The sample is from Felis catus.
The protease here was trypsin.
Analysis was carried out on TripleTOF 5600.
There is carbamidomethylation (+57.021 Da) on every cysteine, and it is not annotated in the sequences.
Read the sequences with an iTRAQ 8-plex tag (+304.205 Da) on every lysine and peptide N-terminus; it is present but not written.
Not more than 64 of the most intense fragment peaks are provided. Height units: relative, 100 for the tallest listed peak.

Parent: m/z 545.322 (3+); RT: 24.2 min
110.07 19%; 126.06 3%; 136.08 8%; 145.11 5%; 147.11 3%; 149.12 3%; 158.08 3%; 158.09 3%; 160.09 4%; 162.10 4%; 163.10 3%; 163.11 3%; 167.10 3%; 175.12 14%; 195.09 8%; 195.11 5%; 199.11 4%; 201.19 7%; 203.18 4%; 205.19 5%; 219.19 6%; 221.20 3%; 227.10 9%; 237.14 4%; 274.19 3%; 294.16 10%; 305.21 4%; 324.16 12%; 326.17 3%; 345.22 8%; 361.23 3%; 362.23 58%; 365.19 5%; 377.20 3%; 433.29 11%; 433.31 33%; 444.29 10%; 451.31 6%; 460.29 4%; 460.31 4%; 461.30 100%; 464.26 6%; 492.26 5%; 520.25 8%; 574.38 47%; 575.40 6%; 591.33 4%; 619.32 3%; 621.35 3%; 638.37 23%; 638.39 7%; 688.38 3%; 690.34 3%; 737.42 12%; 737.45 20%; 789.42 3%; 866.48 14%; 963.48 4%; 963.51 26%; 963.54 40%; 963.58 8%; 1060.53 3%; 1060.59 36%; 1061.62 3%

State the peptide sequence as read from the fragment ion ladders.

Precursor m/z 545.322 at 3+ works out to 1632.944 Da neutral mass.

y series, reading in from the C-terminus, initial value water plus a proton (19.018):
y1 175.12: +156.10 = R
y2 274.19: +99.07 = V
y3 345.22: +71.03 = A
y4 444.29: +99.07 = V
y6 638.37: +194.08 = a gap that could be G + H
y7 737.45: +99.08 = V
y8 866.48: +129.03 = E
y9 963.54: +97.06 = P
y10 1060.59: +97.05 = P
Final y -> MH+: 573.36 = unidentified residues

b series from the N-terminal end, starting value H+ (1.007):
b1 362.23: +361.22 = G with the terminal +304.21
b2 461.30: +99.07 = V
b3 574.38: +113.08 = L/I

Combined: GVLPPEV<gap 194.08>VAVR. These steps give only the mass of each gap. Any L could be I.

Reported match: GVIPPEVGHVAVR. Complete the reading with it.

194.08 Da is GH, whose residues add up to 194.080.
Its calculated mass is 1632.962 Da, and the precursor gives 1632.944.

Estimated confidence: 99%
Assigned peaks:
  110.07 H immonium
  158.09 y1-NH3
  175.12 y1
  195.09 int GH
  195.11 int PP
  199.11 int PE-CO
  227.10 int PE
  237.14 int HV
  274.19 y2
  324.16 int PPE
  326.17 int PEV
  345.22 y3
  362.23 b1
  365.19 int GHVA
  433.31 a2
  444.29 y4
  461.30 b2
  520.25 int PEVGH
  574.38 b3
  619.32 int PEVGHV
  621.35 y6-NH3
  638.37 y6
  737.45 y7
  866.48 y8
  963.54 y9
  1060.59 y10